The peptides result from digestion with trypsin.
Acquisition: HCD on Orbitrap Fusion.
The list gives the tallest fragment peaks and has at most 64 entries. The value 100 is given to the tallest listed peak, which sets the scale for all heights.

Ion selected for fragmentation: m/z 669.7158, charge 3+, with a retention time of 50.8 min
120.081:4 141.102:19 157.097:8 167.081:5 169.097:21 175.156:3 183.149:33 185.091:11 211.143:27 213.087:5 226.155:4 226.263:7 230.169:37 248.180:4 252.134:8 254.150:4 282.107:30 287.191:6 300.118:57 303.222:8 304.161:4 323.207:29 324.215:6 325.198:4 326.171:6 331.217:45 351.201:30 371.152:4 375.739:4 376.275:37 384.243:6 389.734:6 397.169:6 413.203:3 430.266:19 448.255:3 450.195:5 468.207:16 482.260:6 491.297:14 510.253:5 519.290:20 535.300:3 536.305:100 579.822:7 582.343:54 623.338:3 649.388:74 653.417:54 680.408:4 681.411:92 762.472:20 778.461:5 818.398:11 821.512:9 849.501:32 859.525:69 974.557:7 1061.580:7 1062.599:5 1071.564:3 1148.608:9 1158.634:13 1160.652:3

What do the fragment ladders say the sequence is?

The precursor sits at m/z 669.7158 with charge 3+, so the neutral mass is 2006.126 Da.

y ions, from the C-terminus, starting at water plus a proton (19.018):
y1 376.275: +357.257 = K(+229.16)
y2 536.305: +160.030 = C(+57.02)
y3 649.388: +113.083 = L/I
y4 762.472: +113.084 = L/I
y5 859.525: +97.053 = P
y6 974.557: +115.032 = D
y7 1061.580: +87.023 = S
y8 1158.634: +97.054 = P
Spacing between the final y ion and MH+: 848.50 = a gap (residues unknown)

b ions, from the N-terminus, starting at a proton (1.007):
b1 331.217: +330.210 = T with the terminal +229.16
b(n) 582.343: +251.126 = a gap (residues unknown)
b(n) 681.411: +99.068 = V
b(n) 778.461: +97.050 = P
b(n) 849.501: +71.040 = A
b(n) 1148.608: +299.107 = a gap (residues unknown)

From these steps alone: [+229.1629]-T[251.126 Da]VPAPSDPLLC[+57.0215]K[+229.1629]. Any L could be I.

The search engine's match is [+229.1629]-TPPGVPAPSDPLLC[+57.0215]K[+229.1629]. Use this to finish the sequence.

PPG accounts for the 251.126 gap (calc. 251.127).
Total: 2006.128 Da calculated, 2006.126 Da from the precursor.

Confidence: 99%
Peak annotations:
- 376.275: y1
- 536.305: y2
- 649.388: y3
- 325.198: y3++
- 762.472: y4
- 859.525: y5
- 430.266: y5++
- 974.557: y6
- 1061.580: y7
- 1158.634: y8
- 579.822: y8++
- 331.217: b1
- 582.343: b4
- 681.411: b5
- 778.461: b6
- 849.501: b7
- 1148.608: b10
- 303.222: a1
- 653.417: a5
- 141.102: internal-PA-CO
- 157.097: internal-GV
- 167.081: internal-PS-H2O
- 169.097: internal-PA
- 183.149: internal-PL-CO
- 185.091: internal-PS
- 211.143: internal-PL
- 213.087: internal-DP
- 252.134: internal-PPG
- 254.150: internal-PGV
- 282.107: internal-PSD-H2O
- 300.118: internal-PSD
- 326.171: internal-DPL
- 351.201: internal-PPGV
- 371.152: internal-APSD
- 397.169: internal-PSDP
- 413.203: internal-SDPL
- 448.255: internal-PPGVP
- 468.207: internal-PAPSD
- 510.253: internal-PSDPL
- 519.290: internal-PPGVPA
- 623.338: internal-PSDPLL
- 230.169: intact tag